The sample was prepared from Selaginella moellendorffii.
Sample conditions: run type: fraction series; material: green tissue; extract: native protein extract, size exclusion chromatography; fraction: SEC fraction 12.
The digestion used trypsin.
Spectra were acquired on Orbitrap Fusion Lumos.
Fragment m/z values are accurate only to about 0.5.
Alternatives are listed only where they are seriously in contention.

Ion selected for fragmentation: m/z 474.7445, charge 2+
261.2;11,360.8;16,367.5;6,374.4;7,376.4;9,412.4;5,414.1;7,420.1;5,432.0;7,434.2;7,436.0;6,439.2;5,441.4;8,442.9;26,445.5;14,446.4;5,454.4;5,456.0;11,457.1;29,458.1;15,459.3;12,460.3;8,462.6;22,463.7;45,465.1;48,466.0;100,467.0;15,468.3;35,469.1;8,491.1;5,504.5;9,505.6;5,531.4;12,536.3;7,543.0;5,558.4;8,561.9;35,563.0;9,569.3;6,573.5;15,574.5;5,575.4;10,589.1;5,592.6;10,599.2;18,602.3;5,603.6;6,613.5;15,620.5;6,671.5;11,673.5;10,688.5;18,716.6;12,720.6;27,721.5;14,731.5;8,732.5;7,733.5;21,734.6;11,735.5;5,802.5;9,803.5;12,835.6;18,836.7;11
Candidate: LDM[+15.9949]QALNK
Confidence: 99%
Modifications: oxidation on M3
Theoretical neutral mass: 947.4746 Da
Explained intensity: 34%
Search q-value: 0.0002
Matched peaks:
466.0  prec-18^2+
720.6  y6
688.5  b6
835.6  y7
573.5  y5
445.5  y4
721.5  y6 iso1
671.5  b6-17
836.7  y7 iso1
261.2  y2
575.4  b5
802.5  b7
504.5  b4
376.4  b3
558.4  b5-17
374.4  y3
574.5  y5 iso1
446.4  y4 iso1